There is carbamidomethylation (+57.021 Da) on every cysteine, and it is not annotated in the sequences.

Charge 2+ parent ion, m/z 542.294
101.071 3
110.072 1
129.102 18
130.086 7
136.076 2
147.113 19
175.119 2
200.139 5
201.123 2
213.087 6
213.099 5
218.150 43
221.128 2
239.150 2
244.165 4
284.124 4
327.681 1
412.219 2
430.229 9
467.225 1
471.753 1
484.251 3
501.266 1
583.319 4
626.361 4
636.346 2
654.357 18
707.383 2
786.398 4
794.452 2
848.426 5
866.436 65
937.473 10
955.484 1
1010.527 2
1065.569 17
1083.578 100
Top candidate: (+42.01)-VRGEVAPDAK
How sure: strong
Could also be: none found
Modifications: acetylation on the N-terminus
Elemental formula: C46H78N14O16
Cleavages seen: 7 of 9
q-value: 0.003
Taxon: Homo sapiens
Identified fragments: {"147.113": "y1", "218.150": "y2", "430.229": "y4", "501.266": "y5", "786.398": "y8", "471.753": "y9++", "484.251": "b4", "583.319": "b5", "654.357": "b6", "327.681": "b6++", "866.436": "b8", "937.473": "b9", "129.102": "y1-H2O", "130.086": "y1-NH3", "200.139": "y2-H2O", "201.123": "y2-NH3", "412.219": "y4-H2O", "467.225": "b4-NH3", "636.346": "b6-H2O", "848.426": "b8-H2O", "626.361": "a6", "1083.578": "prec", "213.087": "internal-PD", "284.124": "internal-APD"}

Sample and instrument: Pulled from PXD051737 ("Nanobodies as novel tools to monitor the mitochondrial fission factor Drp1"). Source organism: Homo sapiens. Recorded for this sample: strain: U2OS; material: cell lysate pull-down (bound fraction); extract: nanotrap immunoprecipitation. Enzymatic digestion was performed using trypsin. Data acquired on Q Exactive HF. Charge deconvolution was applied to those fragments whose charge was readable.